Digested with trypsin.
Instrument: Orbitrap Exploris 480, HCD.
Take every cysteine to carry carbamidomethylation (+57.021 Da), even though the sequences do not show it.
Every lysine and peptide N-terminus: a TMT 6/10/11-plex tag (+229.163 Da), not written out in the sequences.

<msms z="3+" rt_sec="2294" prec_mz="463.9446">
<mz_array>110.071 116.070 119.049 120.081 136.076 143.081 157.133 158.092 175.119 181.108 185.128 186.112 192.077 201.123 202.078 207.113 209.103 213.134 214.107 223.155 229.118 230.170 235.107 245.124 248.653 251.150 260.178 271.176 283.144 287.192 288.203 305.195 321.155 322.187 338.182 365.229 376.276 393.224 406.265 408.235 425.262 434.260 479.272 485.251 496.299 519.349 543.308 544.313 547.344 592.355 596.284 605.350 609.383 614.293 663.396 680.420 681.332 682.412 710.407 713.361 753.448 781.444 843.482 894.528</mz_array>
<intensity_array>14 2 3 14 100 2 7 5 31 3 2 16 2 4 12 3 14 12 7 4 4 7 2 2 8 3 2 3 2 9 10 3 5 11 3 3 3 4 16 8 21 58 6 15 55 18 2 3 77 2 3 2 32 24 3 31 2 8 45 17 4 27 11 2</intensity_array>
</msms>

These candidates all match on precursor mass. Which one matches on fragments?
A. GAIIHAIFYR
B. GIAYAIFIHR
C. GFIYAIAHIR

C - GFIYAIAHIR. Matching the b and y ions to the spectrum gives 4 for A, 4 for B and 16 for C.

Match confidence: near certain, 99%
Explained peaks: 136.076: imm(Y); 547.344: b3; 434.260: b2; 496.299: y4; 710.407: b4; 609.383: y5; 680.420: y6; 175.119: y1; 781.444: b5; 425.262: y3; 519.349: a3; 406.265: a2; 209.103: AH internal; 120.081: imm(F); 110.071: imm(H); 213.134: y3++; 843.482: y7; 322.187: IAH internal; 288.203: y2; 287.192: b1; 408.235: y3-NH3; 682.412: a4; 248.653: y4++; 230.170: tag ion; 157.133: AI-CO internal; 479.272: y4-NH3; 158.092: y1-NH3; 753.448: a5; 223.155: HI-CO internal; 393.224: AIAH internal; 271.176: y2-NH3; 251.150: HI internal; 305.195: y5++; 181.108: AH-CO internal; 207.113: YA-CO internal; 663.396: y6-NH3; 592.355: y5-NH3; 185.128: AI internal; 894.528: b6; 235.107: YA internal